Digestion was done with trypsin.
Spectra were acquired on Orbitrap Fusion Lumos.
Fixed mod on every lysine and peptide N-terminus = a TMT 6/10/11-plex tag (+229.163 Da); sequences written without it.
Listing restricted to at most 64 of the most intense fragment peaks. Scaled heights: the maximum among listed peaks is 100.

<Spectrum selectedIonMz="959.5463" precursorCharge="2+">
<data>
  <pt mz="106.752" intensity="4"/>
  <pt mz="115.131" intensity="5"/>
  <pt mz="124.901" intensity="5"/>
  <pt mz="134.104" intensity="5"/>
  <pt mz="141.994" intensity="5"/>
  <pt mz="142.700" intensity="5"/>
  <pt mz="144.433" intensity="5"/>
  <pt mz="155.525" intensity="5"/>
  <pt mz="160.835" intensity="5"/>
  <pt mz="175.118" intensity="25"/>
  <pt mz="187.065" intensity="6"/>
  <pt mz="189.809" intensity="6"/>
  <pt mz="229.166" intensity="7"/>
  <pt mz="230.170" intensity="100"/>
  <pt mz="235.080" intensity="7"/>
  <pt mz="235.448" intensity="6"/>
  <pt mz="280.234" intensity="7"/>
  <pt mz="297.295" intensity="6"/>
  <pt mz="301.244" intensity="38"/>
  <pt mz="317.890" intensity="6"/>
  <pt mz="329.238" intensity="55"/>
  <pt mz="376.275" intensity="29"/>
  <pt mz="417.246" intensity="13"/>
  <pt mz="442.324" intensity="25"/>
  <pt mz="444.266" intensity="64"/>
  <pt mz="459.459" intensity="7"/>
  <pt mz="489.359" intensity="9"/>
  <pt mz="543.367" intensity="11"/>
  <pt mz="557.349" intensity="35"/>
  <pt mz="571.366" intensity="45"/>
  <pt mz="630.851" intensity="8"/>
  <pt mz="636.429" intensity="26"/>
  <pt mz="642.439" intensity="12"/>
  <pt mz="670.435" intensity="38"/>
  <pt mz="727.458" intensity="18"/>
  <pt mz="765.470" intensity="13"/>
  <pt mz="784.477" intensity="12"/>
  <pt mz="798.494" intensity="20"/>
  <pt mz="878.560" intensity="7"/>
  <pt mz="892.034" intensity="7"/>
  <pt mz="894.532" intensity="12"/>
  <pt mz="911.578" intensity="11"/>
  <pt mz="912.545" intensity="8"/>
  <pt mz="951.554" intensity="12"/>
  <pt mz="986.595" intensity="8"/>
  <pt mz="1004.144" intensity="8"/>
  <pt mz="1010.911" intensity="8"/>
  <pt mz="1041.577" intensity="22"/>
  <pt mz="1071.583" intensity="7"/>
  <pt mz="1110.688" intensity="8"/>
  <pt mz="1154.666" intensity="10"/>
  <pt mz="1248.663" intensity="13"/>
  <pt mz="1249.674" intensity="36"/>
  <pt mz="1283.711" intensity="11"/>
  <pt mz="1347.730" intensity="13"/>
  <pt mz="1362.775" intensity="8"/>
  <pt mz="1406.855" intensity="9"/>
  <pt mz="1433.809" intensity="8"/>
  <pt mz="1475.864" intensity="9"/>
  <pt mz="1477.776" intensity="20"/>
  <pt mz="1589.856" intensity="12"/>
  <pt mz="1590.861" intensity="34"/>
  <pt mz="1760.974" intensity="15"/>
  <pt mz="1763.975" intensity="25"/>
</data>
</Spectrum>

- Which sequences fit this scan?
  VLEVGALQAVYELER
Posterior probability: 99%
Next best: none

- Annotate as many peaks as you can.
  230.170 intact tag; 329.238 b1; 571.366 b3; 301.244 a1; 670.435 b4; 442.324 b2; 175.118 y1; 798.494 b6; 727.458 b5; 417.246 y3; 1347.730 y12; 1248.663 y11; 1589.856 y14; 642.439 a4; 543.367 a3; 911.578 b7